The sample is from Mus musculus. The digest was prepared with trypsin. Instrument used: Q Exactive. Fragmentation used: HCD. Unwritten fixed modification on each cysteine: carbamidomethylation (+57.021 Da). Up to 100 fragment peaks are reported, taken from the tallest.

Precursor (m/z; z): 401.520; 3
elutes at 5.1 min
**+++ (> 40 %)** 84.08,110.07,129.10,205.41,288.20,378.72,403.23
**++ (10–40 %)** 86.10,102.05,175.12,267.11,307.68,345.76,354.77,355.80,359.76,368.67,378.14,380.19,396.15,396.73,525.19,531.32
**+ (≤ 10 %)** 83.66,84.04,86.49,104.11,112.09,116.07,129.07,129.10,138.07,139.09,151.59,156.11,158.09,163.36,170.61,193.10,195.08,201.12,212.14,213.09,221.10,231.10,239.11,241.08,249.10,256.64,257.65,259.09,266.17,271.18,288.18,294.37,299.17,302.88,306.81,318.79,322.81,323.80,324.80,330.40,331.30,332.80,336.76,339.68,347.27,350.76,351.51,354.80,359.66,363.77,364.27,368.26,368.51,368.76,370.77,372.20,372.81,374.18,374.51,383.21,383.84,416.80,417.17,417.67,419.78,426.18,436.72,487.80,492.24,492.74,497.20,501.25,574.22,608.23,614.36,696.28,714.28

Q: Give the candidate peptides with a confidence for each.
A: {"HEEEM(ox)KDLR": "99%"}

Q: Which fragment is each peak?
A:
84.04 → immonium E-H2O
84.08 → immonium K-NH3
86.10 → immonium L/I
102.05 → immonium E
110.07 → immonium H
112.09 → immonium R-NH3
158.09 → y1-NH3
175.12 → y1
231.10 → int(EE-CO)
239.11 → a2
241.08 → int(EE-H2O)
249.10 → b2-H2O
257.65 → y4-NH3 2+
259.09 → int(EE)
266.17 → y4 2+
267.11 → b2
271.18 → y2-NH3
288.20 → y2
307.68 → y5-CH4SO 2+
339.68 → y5 2+
378.14 → b3-H2O
380.19 → parent-CH4SO 3+
396.15 → b3
403.23 → y3
497.20 → a4
525.19 → b4
531.32 → y4
608.23 → b5-CH4SO
614.36 → y5-CH4SO